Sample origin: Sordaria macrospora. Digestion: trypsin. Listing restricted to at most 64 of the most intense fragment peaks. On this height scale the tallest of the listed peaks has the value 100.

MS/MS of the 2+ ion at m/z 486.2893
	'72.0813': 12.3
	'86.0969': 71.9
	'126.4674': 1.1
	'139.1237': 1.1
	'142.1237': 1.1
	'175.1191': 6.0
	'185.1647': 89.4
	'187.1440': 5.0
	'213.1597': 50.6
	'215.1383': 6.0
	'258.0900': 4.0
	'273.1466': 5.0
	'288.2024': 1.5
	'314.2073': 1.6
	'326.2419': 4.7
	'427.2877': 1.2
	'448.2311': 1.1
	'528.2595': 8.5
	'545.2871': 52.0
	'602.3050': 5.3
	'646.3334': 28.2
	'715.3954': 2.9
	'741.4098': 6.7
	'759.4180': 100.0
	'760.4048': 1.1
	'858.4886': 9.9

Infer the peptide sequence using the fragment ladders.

For precursor m/z 486.2893 and charge 2+: neutral mass 970.564 Da.

The y-ion series, read from the C-terminus, with a start of 19.018 (water plus a proton):
y1 175.1191: +156.1013 = R
y2 288.2024: +113.0833 = L/I
y3 448.2311: +160.0287 = C(+57.02)
y4 545.2871: +97.0560 = P
y5 646.3334: +101.0463 = T
y6 759.4180: +113.0846 = L/I
y7 858.4886: +99.0706 = V
Last y ion to whole peptide (MH+): 113.08 = L/I

b ions: N-terminus first, starting mass one proton (1.007):
b2 213.1597: +212.1524 = possibly L/I + V
b3 326.2419: +113.0822 = L/I
b4 427.2877: +101.0458 = T

The matched peptide reads IVLTPC(+57.02)IR and has a calculated mass of 970.563 Da. The mass differences alone cannot distinguish L from I.

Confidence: confident
Assigned peaks: 72.0813 = imm. V; 86.0969 = imm. L/I; 175.1191 = y1; 185.1647 = a2; 187.1440 = internal LT-CO; 213.1597 = b2; 215.1383 = internal LT; 258.0900 = internal PC(+57.02); 273.1466 = y4^2+; 288.2024 = y2; 314.2073 = internal VLT; 326.2419 = b3; 427.2877 = b4; 448.2311 = y3; 528.2595 = y4-NH3; 545.2871 = y4; 646.3334 = y5; 741.4098 = y6-H2O; 759.4180 = y6; 858.4886 = y7